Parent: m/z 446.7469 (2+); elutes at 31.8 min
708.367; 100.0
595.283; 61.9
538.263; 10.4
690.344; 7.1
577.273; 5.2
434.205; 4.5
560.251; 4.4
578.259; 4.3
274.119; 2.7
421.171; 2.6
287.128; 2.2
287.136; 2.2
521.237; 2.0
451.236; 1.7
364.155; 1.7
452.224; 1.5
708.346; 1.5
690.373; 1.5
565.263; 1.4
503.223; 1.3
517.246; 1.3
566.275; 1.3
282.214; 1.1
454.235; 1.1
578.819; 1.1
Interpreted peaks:
y3 +FER: 451.236
y4 +S: 538.263
y5 +G: 595.283
y6 +L: 708.367
y2-NH3: 287.136
y3-NH3: 434.205
y4-NH3: 521.237
y5-H2O: 577.273
y5-NH3: 578.259
y6-H2O: 690.344
int(GSFE): 421.171
Suggested sequence: AILGSFER
Est. probability: 99%
PTMs: none
Precursor error: -2.4 ppm
Backbone bonds with an ion: 4 of 7
From protein: Threonine--tRNA ligase (thrS, B8GZS7)
Location: 519-526
Organism: Caulobacter vibrioides
Observed mass: 891.479 Da

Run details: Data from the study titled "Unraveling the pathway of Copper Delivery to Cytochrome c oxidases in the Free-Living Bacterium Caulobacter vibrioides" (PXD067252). Sample origin: Caulobacter vibrioides NA1000. The study examines how Caulobacter vibrioides delivers copper to its aa3-type and cbb3-type cytochrome c oxidases, including the roles of the FixI ATPase, the PccA chaperone, CtaG and the outer membrane receptor TccA. Label-free proteomics compared whole-cell proteomes of wild type and Cu-trafficking or oxidase mutants, and of cells grown aerobically or microaerobically in PYE medium. Recorded for this sample: strain: NA1000; material: whole cells. The protein sample was treated with trypsin for digestion. Measured on timsTOF Pro.